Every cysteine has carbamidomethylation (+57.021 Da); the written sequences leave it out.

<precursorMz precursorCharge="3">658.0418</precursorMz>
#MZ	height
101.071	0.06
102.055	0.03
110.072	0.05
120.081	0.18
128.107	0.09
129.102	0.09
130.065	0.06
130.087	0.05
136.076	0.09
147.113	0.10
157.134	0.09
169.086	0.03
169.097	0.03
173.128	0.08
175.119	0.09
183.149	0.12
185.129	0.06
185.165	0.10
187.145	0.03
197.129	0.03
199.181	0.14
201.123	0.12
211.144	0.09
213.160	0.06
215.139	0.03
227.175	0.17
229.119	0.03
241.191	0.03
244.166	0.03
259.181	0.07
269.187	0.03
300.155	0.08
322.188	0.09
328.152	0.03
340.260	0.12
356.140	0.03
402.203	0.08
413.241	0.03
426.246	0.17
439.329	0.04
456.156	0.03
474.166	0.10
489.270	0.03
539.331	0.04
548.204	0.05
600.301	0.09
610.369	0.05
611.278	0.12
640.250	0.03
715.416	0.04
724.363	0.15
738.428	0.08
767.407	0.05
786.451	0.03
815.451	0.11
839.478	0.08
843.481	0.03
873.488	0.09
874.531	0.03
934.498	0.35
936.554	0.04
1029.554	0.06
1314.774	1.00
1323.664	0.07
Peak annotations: 175.119: y1+ | 322.188: y2+ | 611.278: y5+ | 724.363: y6+ | 934.498: y8+ | 1323.664: y12+ | 767.407: y14++ | 227.175: b2+ | 340.260: b3+ | 439.329: b4+ | 199.181: a2+ | 600.301: internal-PISSSQ | 101.071: Imm-Q | 120.081: Imm-F
First choice: LILVPISSSQPLLSSDFR
Confidence: 99%
Bond coverage: 9 of 17; Measured neutral mass: 1971.104 Da

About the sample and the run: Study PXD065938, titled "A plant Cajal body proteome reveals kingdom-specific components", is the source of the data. The sample derives from Nicotiana benthamiana. The sample: material: leaf nuclear fractions and isolated Cajal bodies; extract: fluorescence-activated sorted nuclei and particles, crosslink reversed; method: label-free, Orbitrap Exploris 480, top20 HCD; pooled peak list. The proteins had been digested by trypsin. Fragment peaks have been charge-reduced to 1+ wherever their charge could be determined.